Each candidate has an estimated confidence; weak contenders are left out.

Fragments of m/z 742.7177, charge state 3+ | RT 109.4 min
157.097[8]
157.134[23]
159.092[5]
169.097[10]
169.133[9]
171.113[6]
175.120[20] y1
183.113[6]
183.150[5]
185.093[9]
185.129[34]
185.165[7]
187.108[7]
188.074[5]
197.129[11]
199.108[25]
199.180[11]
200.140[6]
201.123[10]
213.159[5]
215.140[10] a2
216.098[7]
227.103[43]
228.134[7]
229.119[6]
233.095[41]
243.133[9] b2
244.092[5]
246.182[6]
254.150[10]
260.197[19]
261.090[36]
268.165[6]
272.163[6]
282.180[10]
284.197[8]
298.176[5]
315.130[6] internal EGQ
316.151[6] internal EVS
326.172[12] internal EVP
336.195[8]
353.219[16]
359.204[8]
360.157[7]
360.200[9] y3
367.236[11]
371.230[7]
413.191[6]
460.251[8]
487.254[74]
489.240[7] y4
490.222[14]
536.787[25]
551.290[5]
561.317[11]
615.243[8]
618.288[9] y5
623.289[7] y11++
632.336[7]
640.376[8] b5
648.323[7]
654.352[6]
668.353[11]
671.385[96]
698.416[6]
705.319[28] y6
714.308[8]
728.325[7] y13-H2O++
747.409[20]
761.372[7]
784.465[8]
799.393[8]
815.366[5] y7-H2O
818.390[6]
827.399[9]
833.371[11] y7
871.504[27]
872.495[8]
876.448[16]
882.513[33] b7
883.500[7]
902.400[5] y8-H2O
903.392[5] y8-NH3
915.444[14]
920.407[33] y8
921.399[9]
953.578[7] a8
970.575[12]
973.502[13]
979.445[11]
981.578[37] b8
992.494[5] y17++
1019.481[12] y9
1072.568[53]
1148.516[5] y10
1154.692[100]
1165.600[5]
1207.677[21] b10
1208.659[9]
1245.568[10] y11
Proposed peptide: LEQIRIEVPEVSQSEEGQR
Chance of being right: 0.99
Formula: C93H156N28O35
Theoretical neutral mass: 2225.1288 Da
Precursor mass error: +1.1 ppm
From protein: Paralyzed arrest at two-fold protein 6 (pat-6, O16785)
Measured neutral mass: 2225.131 Da

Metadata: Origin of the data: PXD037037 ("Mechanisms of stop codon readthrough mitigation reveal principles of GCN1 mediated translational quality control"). Species listed for the study: Caenorhabditis elegans and Homo sapiens. Cleaved with trypsin. Spectra were recorded on Q Exactive HF using HCD fragmentation.